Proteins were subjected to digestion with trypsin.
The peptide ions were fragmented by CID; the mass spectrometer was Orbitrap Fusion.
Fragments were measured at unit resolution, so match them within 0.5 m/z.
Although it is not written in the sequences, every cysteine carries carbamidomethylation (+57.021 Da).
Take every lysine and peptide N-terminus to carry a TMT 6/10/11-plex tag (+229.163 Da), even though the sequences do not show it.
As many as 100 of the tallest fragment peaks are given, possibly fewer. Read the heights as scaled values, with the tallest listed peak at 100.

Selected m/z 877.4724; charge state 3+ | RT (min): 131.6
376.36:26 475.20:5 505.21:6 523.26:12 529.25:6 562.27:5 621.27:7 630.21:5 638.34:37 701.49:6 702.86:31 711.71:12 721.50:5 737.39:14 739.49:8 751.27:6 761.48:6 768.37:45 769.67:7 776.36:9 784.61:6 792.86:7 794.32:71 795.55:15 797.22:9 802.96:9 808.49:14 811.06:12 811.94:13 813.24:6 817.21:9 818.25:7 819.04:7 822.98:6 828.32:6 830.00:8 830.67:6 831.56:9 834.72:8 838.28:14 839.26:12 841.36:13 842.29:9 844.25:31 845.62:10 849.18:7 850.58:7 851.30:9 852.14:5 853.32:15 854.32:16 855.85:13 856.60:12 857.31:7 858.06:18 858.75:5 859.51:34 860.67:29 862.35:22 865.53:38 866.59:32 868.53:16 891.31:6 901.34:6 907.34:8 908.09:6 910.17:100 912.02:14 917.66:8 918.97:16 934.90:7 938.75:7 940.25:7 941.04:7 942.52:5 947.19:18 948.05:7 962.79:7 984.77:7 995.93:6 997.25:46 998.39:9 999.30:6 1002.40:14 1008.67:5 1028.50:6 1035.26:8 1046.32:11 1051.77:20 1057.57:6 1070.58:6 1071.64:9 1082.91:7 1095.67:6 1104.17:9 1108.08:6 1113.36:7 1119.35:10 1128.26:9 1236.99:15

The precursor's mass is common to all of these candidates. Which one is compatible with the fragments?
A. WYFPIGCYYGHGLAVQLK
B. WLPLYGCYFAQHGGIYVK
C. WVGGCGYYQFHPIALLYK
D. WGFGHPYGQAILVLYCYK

B. Ion matches (b and y): 8 for A, 16 for B, 8 for C and 8 for D.

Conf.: 99%
Annotated peaks: y1+ at 376.36, y2+ at 475.20, y3+ at 638.34, y5+ at 808.49, y6+ at 865.53, y7+ at 1002.40, y16++ at 1051.77, y17++ at 1108.08, b2+ at 529.25, b4+ at 739.49, b13++ at 912.02, b15++ at 997.25, b17++ at 1128.26, b4-H2O+ at 721.50